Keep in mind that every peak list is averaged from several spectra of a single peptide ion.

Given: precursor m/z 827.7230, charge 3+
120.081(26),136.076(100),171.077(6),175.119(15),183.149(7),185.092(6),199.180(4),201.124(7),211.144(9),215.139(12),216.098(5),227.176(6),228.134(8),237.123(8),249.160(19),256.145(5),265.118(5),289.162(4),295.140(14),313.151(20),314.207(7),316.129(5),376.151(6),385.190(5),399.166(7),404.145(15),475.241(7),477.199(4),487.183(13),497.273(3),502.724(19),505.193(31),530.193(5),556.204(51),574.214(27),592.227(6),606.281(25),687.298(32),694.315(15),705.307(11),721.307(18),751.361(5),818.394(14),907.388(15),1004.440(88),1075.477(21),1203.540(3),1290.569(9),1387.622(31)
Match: Q[-17.0265]EYTSLLYIPSQAPWDMWNR, 0.99
PTMs: cyclisation to pyroglutamate on Q1
Chemical formula: C115H161N27O33S
Protein match: Chaperone protein HtpG (htpG, P0A6Z3)
Location: 272-291
Taxon: Escherichia coli
Order not fixed by the main ion series: Q1-Y3, Y8-I9
Assignments: 175.119 y1, 289.162 y2, 475.241 y3, 606.281 y4, 721.307 y5, 907.388 y6, 1004.440 y7, 502.724 y7++, 1075.477 y8, 1203.540 y9, 1290.569 y10, 1387.622 y11, 694.315 y11++, 404.145 b3, 505.193 b4, 592.227 b5, 705.307 b6, 818.394 b7, 487.183 b4-H2O, 574.214 b5-H2O, 687.298 b6-H2O, 376.151 a3, 477.199 a4, 183.149 internal IP-CO, 185.092 internal PS, 199.180 internal LL-CO, 201.124 internal SL, 211.144 internal IP, 216.098 internal SQ, 227.176 internal LL, 237.123 internal YT-CO, 265.118 internal YT, 295.140 internal PSQ-H2O, 313.151 internal PSQ, 314.207 internal SLL, 399.166 internal PWD, 136.076 immonium Y

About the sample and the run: The sample originates from Escherichia coli. The spectra were recorded with HCD fragmentation.